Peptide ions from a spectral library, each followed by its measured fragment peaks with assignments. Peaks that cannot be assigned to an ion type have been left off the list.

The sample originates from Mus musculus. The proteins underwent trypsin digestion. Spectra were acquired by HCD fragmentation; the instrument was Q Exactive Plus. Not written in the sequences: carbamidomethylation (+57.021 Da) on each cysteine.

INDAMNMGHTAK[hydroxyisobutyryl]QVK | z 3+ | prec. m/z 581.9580
101.071 14 immonium Q
104.053 57 immonium M
110.072 32 immonium H
129.103 51 y1-18
130.086 31 y1-17
147.113 59 y1
159.077 18 int. DA-28
187.072 20 int. DA
195.088 12 int. GH
200.140 24 a2
202.083 9 int. ND-28
203.084 13 int. AM
211.108 28 b2-17
218.096 17 int. MN-28
228.135 35 b2
230.078 100 int. ND
246.092 46 int. MN
246.181 40 y2
301.115 91 int. NDA
317.129 10 int. AMN
318.115 13 int. DAM
326.134 18 b3-17
343.162 23 b3
343.200 14 int. K[hydroxyisobutyryl]Q
356.230 14 y3-18
357.216 21 y3-17
374.240 23 y3
387.225 11 int. TAK[hydroxyisobutyryl]
397.172 10 b4-17
432.157 23 int. NDAM
440.259 15 y7-18^2+
449.264 21 y7^2+
469.266 10 y8-17^2+
477.780 14 y8^2+
543.292 9 y9^2+
543.792 9 y9^2+ iso1
588.377 36 y4
591.310 12 y10-18^2+
591.806 13 y10-17^2+
600.316 23 y10^2+
600.817 25 y10^2+ iso1
657.332 9 y11-17^2+
657.832 12 y11-17^2+ iso1
659.409 38 y5
665.839 25 y11^2+
692.359 10 y12-18^2+
692.843 13 y12-17^2+
701.355 20 y12^2+
701.861 24 y12^2+ iso1
758.869 18 y13^2+
760.461 80 y6
806.889 13 y14-18^2+
815.893 15 y14^2+
897.520 47 y7
936.533 11 y8-18
937.504 15 y8-17
954.549 100 y8
1085.594 33 y9
1199.617 36 y10
1330.680 9 y11
1401.706 9 y12
P(correct): 90%

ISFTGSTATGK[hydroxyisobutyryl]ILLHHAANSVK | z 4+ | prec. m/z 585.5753
110.072 13 immonium H
120.081 100 immonium F
129.103 17 y1-18
130.087 14 y1-17
131.082 5 int. TG-28
145.097 6 int. TA-28
147.113 30 y1
159.077 16 int. TG
173.093 6 int. TA
173.129 45 a2
183.114 6 b2-18
201.124 33 b2
207.114 82 int. SF-28
221.129 32 int. FT-28
228.099 17 int. TGS-18
231.114 7 int. FT-18
235.108 24 int. SF
246.109 6 int. TGS
246.181 7 y2
249.124 17 int. FT
272.162 15 int. GK[hydroxyisobutyryl]
318.145 8 int. SFT-18
330.180 7 b3-18
333.214 8 y3
336.157 9 int. SFT
363.700 7 y7^2+
373.210 21 int. TGK[hydroxyisobutyryl]
385.247 13 int. GK[hydroxyisobutyryl]I
432.230 18 y8^2+
447.258 6 y4
486.295 8 int. TGK[hydroxyisobutyryl]I
488.770 7 y9^2+
498.334 6 int. GK[hydroxyisobutyryl]IL
518.299 14 y5
545.315 20 y10^2+
589.331 28 y6
601.856 29 y11^2+
708.916 14 y12^2+
726.394 45 y7
737.436 43 y13^2+
778.951 9 y14-18^2+
787.957 51 y14^2+
814.478 12 y15-18^2+
823.476 27 y15^2+
845.444 8 y8-18
863.452 42 y8
864.989 8 y16-18^2+
865.480 12 y16-17^2+
873.996 14 y16^2+
908.503 6 y17-18^2+
917.516 11 y17^2+
937.017 10 y18-18^2+
946.029 24 y18^2+
976.537 27 y9
988.048 7 y19-17^2+
996.546 12 y19^2+
997.053 17 y19^2+ iso1
1089.618 34 y10
1202.697 18 y11
1473.854 9 y13
P(correct): 90%

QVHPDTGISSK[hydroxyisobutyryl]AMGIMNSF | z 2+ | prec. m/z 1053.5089
104.053 69 immonium M
110.071 66 immonium H
120.081 32 immonium F
166.086 23 y1
174.088 29 int. NS-28
189.070 20 int. MG
202.083 80 int. NS
235.108 47 y2-18
245.130 14 int. IM
246.091 80 int. MN
253.118 50 y2
260.106 15 int. AMG
302.156 38 int. MGI
333.122 39 int. MNS
347.182 37 b3-18
348.168 31 b3-17
349.153 40 y3-18
350.137 39 y3-17
365.194 100 b3
367.163 21 y3
480.198 16 y4-18
481.175 33 y4-17
484.239 22 int. PDTGI
498.200 17 y4
609.811 29 b11-18^2+
618.810 21 b11^2+
645.333 32 b12-18^2+
654.339 39 b12^2+
710.842 18 b13-18^2+
717.344 14 b7-18
718.322 19 b7-17
735.342 15 b7
739.367 19 b14-18^2+
830.415 25 b8-18
831.417 26 b8-18 iso1
848.432 48 b8
917.449 20 b9-18
918.440 18 b9-17
935.457 27 b9
1004.487 44 b10-18
1022.494 59 b10
1208.628 19 a11
1218.609 16 b11-18
1219.613 17 b11-17
1236.634 31 b11
1279.677 18 a12
1290.627 40 b12-17
1307.665 45 b12
1438.705 14 b13
1439.701 14 b13 iso1
1477.725 16 b14-18
1478.712 22 b14-17
1495.749 30 b14
P(correct): 90%

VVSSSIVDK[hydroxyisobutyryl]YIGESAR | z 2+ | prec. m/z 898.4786
136.076 9 immonium Y
171.150 70 a2
173.128 5 int. SI-28
175.120 27 y1
185.164 4 int. IV-28
187.108 10 int. VS
199.145 47 b2
201.124 6 int. SI
213.160 6 int. IV
244.094 20 int. SSS-18
262.105 7 int. SSS
268.165 13 b3-18
286.177 13 b3
330.167 9 int. DK[hydroxyisobutyryl]
333.188 27 y3
355.201 9 b4-18
429.233 10 int. VDK[hydroxyisobutyryl]
442.232 17 b5-18
460.242 6 b5
462.232 9 y4
493.235 12 int. DK[hydroxyisobutyryl]Y
519.254 50 y5
573.331 4 b6
606.319 5 int. DK[hydroxyisobutyryl]YI
632.337 35 y6
778.373 7 y7-17
795.404 47 y7
992.510 5 y8-17
1009.536 73 y8
1107.538 6 y9-17
1124.563 83 y9
1223.633 100 y10
1336.722 30 y11
1423.742 17 y12
1510.772 9 y13
1597.812 30 y14
P(correct): 90%